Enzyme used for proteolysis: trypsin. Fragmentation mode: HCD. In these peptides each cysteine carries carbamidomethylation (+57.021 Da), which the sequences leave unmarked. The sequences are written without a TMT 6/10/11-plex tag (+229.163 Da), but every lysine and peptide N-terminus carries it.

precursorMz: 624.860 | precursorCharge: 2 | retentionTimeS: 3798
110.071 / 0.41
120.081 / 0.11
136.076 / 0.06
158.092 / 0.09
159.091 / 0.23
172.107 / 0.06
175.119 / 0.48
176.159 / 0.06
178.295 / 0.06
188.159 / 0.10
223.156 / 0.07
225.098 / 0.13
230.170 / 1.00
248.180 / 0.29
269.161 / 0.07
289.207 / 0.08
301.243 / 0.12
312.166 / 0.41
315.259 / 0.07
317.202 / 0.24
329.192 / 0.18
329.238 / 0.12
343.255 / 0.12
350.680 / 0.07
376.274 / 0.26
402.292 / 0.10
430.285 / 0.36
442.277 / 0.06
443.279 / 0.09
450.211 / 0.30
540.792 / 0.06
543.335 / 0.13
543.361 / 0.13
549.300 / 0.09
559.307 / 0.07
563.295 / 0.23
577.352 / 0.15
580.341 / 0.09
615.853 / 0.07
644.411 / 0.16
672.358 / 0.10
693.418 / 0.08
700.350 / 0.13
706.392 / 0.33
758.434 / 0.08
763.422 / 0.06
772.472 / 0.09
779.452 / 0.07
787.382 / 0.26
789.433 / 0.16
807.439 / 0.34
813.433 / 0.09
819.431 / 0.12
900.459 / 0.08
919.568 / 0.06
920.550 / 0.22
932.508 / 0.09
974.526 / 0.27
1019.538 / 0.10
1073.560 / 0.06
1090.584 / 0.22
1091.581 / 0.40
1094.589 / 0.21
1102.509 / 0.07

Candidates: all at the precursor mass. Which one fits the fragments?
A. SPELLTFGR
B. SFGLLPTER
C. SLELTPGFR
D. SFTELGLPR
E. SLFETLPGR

Option E.

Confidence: 0.99
Labelled peaks: 120.081 = immonium F, 158.092 = y1-NH3+, 175.119 = y1+, 230.170 = whole tag, 289.207 = a1+, 312.166 = y3-NH3+, 317.202 = b1+, 329.192 = y3+, 402.292 = a2+, 430.285 = b2+, 442.277 = y4+, 577.352 = b3+, 615.853 = precursor-H2O++, 672.358 = y6+, 706.392 = b4+, 779.452 = a5+, 789.433 = b5-H2O+, 807.439 = b5+, 819.431 = y7+, 932.508 = y8+
Apparently also in the isolation window: LSLTQSDISHIGSMR (3+), giving 450.211 = y4+, 563.295 = y5+, 644.411 = b4+, 700.350 = y6+, 772.472 = b5+, 787.382 = y7+, 974.526 = b7+